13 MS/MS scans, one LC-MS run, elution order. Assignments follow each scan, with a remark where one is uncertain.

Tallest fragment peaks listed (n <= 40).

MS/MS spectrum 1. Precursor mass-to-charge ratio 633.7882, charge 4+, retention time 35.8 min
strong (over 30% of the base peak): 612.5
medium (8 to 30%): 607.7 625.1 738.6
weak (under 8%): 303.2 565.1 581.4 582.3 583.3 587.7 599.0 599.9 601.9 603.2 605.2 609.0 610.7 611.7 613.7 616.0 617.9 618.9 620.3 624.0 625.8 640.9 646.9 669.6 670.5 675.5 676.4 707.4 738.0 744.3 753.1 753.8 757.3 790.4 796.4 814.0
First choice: [+57.0215]-QFHLHWGSSDDHGSEHTVDGVK 0.20 or QFHLH[+57.0215]WGSSDDHGSEHTVDGVK 0.05
Peak assignments, assuming the first: 303.2 -> y3, 814.0 -> y16^2+

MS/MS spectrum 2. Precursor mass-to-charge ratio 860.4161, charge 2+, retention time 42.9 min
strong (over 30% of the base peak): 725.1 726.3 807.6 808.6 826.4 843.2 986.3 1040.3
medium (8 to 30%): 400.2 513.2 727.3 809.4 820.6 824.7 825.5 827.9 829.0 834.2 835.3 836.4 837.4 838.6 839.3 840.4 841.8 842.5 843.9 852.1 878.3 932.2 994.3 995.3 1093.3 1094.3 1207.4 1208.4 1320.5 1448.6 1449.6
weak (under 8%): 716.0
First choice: [+57.0215]-TIQLNVC[+57.0215]NSEEVEK 0.35
Peak assignments: 725.1 -> y12^2+, 834.2 -> y7, 994.3 -> y8, 1207.4 -> y10, 835.3 -> y7 isotope, 995.3 -> y8 isotope, 1208.4 -> y10 isotope, 1448.6 -> y12, 1449.6 -> y12 isotope, 1093.3 -> y9, 1320.5 -> y11, 400.2 -> b3, 513.2 -> b4, 716.0 -> y12-H2O^2+

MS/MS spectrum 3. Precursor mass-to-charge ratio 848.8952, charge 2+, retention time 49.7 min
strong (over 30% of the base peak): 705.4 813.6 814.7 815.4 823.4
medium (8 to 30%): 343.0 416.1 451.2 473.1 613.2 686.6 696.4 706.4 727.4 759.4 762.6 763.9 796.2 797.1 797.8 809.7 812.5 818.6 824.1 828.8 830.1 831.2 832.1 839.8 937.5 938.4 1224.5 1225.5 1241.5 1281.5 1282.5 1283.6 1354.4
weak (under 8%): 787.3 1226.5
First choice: [+57.0215]-TEQGPPSSEYIFER 0.35
Peak assignments: 823.4 -> b8-H2O, 705.4 -> y12^2+, 1282.5 -> y11 isotope, 1281.5 -> y11, 696.4 -> y12-H2O^2+, 451.2 -> y3, 1224.5 -> y10, 416.1 -> b3, 727.4 -> y5, 473.1 -> b4, 839.8 -> precursor-H2O^2+

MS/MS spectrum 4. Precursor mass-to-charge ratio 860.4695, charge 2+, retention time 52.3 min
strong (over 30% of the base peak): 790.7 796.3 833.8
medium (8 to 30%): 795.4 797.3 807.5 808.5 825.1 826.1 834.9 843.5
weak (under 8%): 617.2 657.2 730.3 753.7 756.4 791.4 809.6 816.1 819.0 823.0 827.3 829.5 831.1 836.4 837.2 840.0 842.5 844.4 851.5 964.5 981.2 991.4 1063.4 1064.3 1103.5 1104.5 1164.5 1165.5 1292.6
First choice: [+57.0215]-AVSIQTGYLIQSTGPK 0.40
Peak assignments: 796.3 -> y15^2+, 843.5 -> y8, 617.2 -> y6, 1164.5 -> y11, 851.5 -> precursor-H2O^2+, 730.3 -> y7, 1103.5 -> b10, 844.4 -> y8 isotope, 1104.5 -> b10 isotope, 1292.6 -> y12, 657.2 -> b6

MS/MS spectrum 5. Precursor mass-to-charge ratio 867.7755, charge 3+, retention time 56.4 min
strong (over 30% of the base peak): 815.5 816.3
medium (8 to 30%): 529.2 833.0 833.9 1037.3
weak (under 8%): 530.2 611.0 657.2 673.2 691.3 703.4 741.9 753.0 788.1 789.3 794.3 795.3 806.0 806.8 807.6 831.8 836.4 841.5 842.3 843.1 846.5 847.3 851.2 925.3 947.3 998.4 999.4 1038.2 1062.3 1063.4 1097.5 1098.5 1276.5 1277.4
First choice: [+57.0215]-LYERLEEETGQVVGFHQPGSIR 0.40 or LYERLE[+57.0215]EETGQVVGFHQPGSIR 0.10 or LYERLEE[+57.0215]ETGQVVGFHQPGSIR 0.10 or LYERLEEE[+57.0215]TGQVVGFHQPGSIR 0.05
Peak assignments, assuming the first: 529.2 -> y5, 1037.3 -> b17^2+, 998.4 -> y9, 794.3 -> y7, 999.4 -> y9 isotope, 657.2 -> y6, 1097.5 -> y10, 1277.4 -> b10, 753.0 -> b12^2+, 530.2 -> y5 isotope, 703.4 -> b11^2+, 691.3 -> y13^2+, 795.3 -> y7 isotope, 741.9 -> y14^2+, 1098.5 -> y10 isotope

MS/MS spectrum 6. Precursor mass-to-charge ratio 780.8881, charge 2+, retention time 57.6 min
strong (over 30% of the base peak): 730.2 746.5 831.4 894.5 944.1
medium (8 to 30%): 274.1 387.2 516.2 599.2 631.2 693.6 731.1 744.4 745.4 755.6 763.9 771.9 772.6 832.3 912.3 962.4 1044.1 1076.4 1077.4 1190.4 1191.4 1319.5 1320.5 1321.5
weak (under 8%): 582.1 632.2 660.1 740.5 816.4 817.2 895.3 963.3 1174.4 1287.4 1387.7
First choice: [+57.0215]-ALENNMSLDEIVR 0.55
Peak assignments: 831.4 -> y7, 730.2 -> b6, 631.2 -> y5, 1319.5 -> y11, 832.3 -> y7 isotope, 1190.4 -> y10, 962.4 -> y8, 516.2 -> y4, 1320.5 -> y11 isotope, 744.4 -> y6, 1191.4 -> y10 isotope, 1076.4 -> y9, 599.2 -> b5, 771.9 -> precursor-H2O^2+, 387.2 -> y3, 912.3 -> b8-H2O, 1077.4 -> y9 isotope, 274.1 -> y2, 731.1 -> b6 isotope, 963.3 -> y8 isotope, 1174.4 -> b10, 632.2 -> y5 isotope, 660.1 -> y11^2+, 582.1 -> b5-NH3, 1287.4 -> b11, 817.2 -> b7

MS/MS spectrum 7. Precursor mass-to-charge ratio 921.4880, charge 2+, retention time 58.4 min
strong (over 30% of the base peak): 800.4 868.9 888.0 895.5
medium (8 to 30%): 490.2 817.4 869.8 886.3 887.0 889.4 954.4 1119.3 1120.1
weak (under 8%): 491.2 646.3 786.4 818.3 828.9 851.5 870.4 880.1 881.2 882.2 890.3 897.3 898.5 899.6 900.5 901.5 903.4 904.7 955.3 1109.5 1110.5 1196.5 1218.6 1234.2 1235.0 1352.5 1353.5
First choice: [+57.0215]-ADPLGLEAEKDGVPVFK 0.20 or AD[+57.0215]PLGLEAEKDGVPVFK 0.05
Peak assignments, assuming the first: 800.4 -> y15^2+, 889.4 -> y8, 490.2 -> y4, 890.3 -> y8 isotope, 1352.5 -> b13, 1353.5 -> b13 isotope, 646.3 -> y6, 1196.5 -> b11, 1218.6 -> y11

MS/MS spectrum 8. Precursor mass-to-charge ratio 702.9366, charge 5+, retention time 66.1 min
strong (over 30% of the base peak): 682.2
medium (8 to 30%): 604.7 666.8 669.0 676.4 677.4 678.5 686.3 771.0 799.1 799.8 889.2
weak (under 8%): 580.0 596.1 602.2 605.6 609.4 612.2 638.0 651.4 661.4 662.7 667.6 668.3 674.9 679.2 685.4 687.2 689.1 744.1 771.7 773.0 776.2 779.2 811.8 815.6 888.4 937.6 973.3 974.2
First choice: unidentified

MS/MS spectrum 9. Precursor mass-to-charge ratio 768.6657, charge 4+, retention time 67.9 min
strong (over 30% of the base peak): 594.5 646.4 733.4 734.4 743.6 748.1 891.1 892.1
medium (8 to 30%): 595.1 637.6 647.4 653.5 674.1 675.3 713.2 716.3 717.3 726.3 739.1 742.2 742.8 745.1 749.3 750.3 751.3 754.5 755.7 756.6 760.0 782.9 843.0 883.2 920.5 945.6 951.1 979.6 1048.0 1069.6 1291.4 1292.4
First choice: [+57.0215]-LRSLFSSAENEPPVPLVGNWRPPQPVK 0.30
Peak assignments: 891.1 -> y16^2+, 594.5 -> y16^3+, 646.4 -> b11^2+, 743.6 -> b13^2+, 734.4 -> b13-H2O^2+, 843.0 -> y15^2+, 742.2 -> y20^3+, 1292.4 -> b23-H2O^2+, 1291.4 -> b11

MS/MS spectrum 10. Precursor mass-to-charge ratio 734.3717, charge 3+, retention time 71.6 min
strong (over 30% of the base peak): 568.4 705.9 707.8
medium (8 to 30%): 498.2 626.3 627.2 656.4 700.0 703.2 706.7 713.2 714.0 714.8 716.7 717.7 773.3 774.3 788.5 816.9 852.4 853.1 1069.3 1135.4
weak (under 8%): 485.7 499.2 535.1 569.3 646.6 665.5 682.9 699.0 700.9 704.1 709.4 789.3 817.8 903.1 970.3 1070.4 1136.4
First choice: [+57.0215]-NVVGDHADDVYSVFGAPILR 0.25 or NVVGDH[+57.0215]ADDVYSVFGAPILR 0.05
Peak assignments, assuming the first: 705.9 -> b13-H2O^2+, 626.3 -> y6, 656.4 -> b12-H2O^2+, 773.3 -> y7, 788.5 -> b14^2+, 852.4 -> b16^2+, 714.8 -> b13^2+, 498.2 -> y4, 816.9 -> b15^2+, 627.2 -> y6 isotope, 665.5 -> b12^2+, 499.2 -> y4 isotope

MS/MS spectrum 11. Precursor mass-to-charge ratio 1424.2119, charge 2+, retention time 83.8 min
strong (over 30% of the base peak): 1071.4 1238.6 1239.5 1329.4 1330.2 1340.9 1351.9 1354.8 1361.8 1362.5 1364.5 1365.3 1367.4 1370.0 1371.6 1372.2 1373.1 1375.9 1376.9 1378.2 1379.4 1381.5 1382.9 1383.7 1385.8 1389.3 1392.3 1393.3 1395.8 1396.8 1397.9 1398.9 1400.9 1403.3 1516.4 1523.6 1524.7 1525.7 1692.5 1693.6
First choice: [+57.0215]-AQDTAELFFEDVRLPANALLGEENK 0.30
Peak assignments: 1524.7 -> y14 isotope, 1523.6 -> y14, 1238.6 -> y22^2+

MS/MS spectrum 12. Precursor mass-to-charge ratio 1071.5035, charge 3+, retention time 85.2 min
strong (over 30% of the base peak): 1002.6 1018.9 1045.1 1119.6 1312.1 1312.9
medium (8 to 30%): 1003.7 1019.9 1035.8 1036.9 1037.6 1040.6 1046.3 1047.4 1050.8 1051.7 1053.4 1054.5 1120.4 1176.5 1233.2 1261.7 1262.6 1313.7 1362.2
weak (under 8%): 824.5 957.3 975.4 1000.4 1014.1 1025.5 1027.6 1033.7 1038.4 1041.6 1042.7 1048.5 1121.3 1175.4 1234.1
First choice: VDEFVTGNLSFDQINQAFDLMH[+57.0215]SGDSIR 0.15 or VDEFVTGNLSFDQINQAFDLM[+57.0215]HSGDSIR 0.05 or VDEFVTGNLSFDQINQAFDLMHSGD[+57.0215]SIR 0.05 or VDEFVTGNLSFDQINQAFD[+57.0215]LMHSGDSIR 0.05
Peak assignments, assuming the first: 1002.6 -> y17^2+, 1119.6 -> y19^2+, 1312.1 -> y23^2+, 1261.7 -> y22^2+, 1176.5 -> y20^2+, 1233.2 -> y21^2+, 975.4 -> b9, 1000.4 -> y26^3+, 824.5 -> y14^2+

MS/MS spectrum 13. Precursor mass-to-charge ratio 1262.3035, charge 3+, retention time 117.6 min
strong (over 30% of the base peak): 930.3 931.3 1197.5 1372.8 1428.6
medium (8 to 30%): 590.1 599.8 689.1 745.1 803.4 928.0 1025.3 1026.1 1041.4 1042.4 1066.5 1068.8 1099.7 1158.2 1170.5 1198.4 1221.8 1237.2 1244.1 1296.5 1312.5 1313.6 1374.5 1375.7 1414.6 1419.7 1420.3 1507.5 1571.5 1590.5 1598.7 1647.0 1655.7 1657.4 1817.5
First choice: ALNALC[+57.0215]N[+0.9840]GLIEELNQALETFEQDPAVGAIVLTGGDK 0.60 or ALN[+0.9840]ALC[+57.0215]NGLIEELNQALETFEQDPAVGAIVLTGGDK 0.15
Peak assignments, assuming the first: 930.3 -> y10, 1428.6 -> b26^2+, 1372.8 -> y26^2+, 1197.5 -> y13, 931.3 -> y10 isotope, 1312.5 -> y14, 1598.7 -> b30^2+, 1244.1 -> y24^2+, 1066.5 -> y21^2+, 1198.4 -> y13 isotope, 1313.6 -> y14 isotope, 1026.1 -> b19-H2O^2+, 1170.5 -> b11, 590.1 -> y6, 1817.5 -> y18, 1237.2 -> b22^2+, 1571.5 -> y30^2+, 1041.4 -> b10, 1420.3 -> y27-H2O^2+, 689.1 -> y7

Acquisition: Sample details: material: liver. Digestion of the proteins employed trypsin. The peptide ions were fragmented by CID. Fragment m/z values are accurate only to about 0.5.